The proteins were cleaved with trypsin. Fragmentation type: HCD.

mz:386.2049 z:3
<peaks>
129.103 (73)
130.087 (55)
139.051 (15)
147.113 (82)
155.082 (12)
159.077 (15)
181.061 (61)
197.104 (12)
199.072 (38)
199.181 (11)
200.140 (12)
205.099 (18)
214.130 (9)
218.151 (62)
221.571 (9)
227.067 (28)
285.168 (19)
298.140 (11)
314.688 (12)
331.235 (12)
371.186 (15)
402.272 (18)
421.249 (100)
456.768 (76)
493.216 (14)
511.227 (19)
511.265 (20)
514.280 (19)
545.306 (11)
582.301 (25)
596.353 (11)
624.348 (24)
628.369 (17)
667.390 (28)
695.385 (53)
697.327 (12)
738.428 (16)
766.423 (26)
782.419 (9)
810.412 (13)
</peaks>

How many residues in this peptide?
It contains 11 residues.

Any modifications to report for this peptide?
The answer is no.

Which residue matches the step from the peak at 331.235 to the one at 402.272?
The difference is 71.037, which corresponds to alanine (A), residue mass 71.037.

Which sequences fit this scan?
EDAGRPEALAK [99%]

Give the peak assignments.
129.103 y1-H2O; 130.087 y1-NH3; 147.113 y1; 200.140 y2-H2O; 214.130 GR internal; 218.151 y2; 227.067 b2-H2O; 285.168 AGR internal; 298.140 PEA internal; 314.688 y6²⁺; 331.235 y3; 402.272 y4; 421.249 y8²⁺; 456.768 y9²⁺; 511.227 b5-H2O; 514.280 y10²⁺; 628.369 y6

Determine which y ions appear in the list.
y1, y2, y3, y4, y6, y8, y9 and y10.

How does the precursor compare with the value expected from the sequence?
Using the theoretical m/z of 386.2034, one obtains an error of +3.9 ppm.

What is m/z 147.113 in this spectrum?
The peak at m/z 147.113 is y1: the last residue (K), charge 1+.

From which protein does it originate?
Heterogeneous nuclear ribonucleoprotein A0b isoform X1 (hnrnpa0b, A0AC58H5Q9), residues 87 to 97.